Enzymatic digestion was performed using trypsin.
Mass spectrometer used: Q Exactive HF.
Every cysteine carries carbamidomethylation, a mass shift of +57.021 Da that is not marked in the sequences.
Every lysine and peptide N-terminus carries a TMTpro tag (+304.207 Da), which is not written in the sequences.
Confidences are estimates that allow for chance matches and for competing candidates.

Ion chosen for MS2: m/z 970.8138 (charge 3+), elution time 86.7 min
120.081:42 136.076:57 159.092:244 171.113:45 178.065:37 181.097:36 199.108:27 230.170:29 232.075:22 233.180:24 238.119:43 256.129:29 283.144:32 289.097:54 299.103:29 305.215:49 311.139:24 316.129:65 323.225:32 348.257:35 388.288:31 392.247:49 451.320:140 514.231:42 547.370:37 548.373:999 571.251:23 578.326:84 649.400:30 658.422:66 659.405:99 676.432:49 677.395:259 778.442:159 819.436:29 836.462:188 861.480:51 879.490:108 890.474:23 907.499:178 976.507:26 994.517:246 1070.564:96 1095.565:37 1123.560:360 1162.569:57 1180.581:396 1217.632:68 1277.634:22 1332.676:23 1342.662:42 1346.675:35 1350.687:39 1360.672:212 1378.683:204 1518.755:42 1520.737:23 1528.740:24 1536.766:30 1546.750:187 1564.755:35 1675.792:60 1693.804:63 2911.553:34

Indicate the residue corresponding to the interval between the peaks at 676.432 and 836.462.
The residue mass of cysteine (C) with carbamidomethylation is 160.031, which matches the gap of 160.030.

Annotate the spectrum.
y1 +K 451.320, y2 +P 548.373, y3 +Q 676.432, y4 +C 836.462, y5 +A 907.499, y6 +Y 1070.564, y7 +F 1217.632, y8 +E 1346.675, b1 +S 392.247, b2 +W 578.326, b3 +V 677.395, b4 +T 778.442, b5 +T 879.490, b6 +D 994.517, b7 +E 1123.560, b8 +G 1180.581, b9 +P 1277.634, b10 +T 1378.683, b11 +W 1564.755, b12 +E 1693.804, y3-H2O 658.422, y3-NH3 659.405, y4-NH3 819.436, y5-NH3 890.474, b5-H2O 861.480, b6-H2O 976.507, b8-H2O 1162.569, b10-H2O 1360.672, b11-H2O 1546.750, b12-H2O 1675.792, a3 649.400, a7 1095.565, a10 1350.687, a11 1536.766, internal PT-CO 171.113, internal PT-H2O 181.097, internal PT 199.108, internal AC 232.075, internal GPT-H2O 238.119, internal GPT 256.129, internal FY-CO 283.144, internal CQ 289.097, internal FY 311.139, internal WE 316.129, internal PTWE 514.231, imm. F 120.081, imm. Y 136.076, imm. W 159.092, intact tag 305.215

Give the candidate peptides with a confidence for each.
SWVTTDEGPTWEFYACQPK
Assignment confidence: secure

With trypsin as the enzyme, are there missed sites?
Missed cleavages: none.